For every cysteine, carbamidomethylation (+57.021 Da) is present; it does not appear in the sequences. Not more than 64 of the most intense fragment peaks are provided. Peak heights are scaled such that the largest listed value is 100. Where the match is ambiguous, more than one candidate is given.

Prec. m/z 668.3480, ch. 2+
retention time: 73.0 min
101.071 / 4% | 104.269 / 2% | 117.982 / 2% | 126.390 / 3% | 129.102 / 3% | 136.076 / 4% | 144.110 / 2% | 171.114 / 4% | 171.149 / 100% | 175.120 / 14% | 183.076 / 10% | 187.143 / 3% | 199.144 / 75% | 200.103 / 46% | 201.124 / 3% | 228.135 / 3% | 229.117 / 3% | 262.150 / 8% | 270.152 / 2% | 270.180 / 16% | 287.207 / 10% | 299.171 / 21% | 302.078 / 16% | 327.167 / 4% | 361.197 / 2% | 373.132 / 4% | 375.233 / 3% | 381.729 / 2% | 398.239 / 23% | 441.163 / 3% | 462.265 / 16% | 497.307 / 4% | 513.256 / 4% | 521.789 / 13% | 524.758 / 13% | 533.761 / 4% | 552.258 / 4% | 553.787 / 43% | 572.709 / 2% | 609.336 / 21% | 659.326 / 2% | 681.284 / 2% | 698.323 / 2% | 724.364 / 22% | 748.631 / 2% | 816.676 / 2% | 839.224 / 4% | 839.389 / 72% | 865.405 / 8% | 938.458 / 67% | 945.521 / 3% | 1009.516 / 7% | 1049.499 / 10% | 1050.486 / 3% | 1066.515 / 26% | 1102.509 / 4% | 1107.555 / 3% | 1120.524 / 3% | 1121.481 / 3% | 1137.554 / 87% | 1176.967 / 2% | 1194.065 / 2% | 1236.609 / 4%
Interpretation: VVAQVDDFSLSR 0.99
Mods: none; Chemical formula: C58H94N16O20; Calculated monoisotopic mass: 1334.6830 Da; Share of listed intensity explained: 78%; Bonds covered: 11 of 11; Source protein: Cytosine permease (BSQ49_05975, A0A3S6QP28); Location: 8-19
Assignments:
  101.071 immonium Q
  171.114 int VA
  171.149 a2
  175.120 y1
  199.144 b2
  200.103 int AQ
  201.124 int SL
  228.135 int QV
  262.150 y2
  270.180 b3
  299.171 int VAQ
  375.233 y3
  398.239 b4
  462.265 y4
  497.307 b5
  524.758 y9-H2O^2
  533.761 y9^2
  609.336 y5
  724.364 y6
  839.389 y7
  938.458 y8
  1049.499 y9-NH3
  1066.515 y9
  1120.524 y10-NH3
  1137.554 y10
  1236.609 y11

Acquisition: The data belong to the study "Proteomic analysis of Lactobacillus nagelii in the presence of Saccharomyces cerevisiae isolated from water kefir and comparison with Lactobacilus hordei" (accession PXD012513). Sample details: organism: Liquorilactobacillus hordei; strain: TMW 1.1822; material: whole culture cells; treatment: none (single culture); time: 10 hour; medium: water kefir medium. Digestion protease: trypsin. MS2 spectra: HCD, acquired on Q Exactive HF.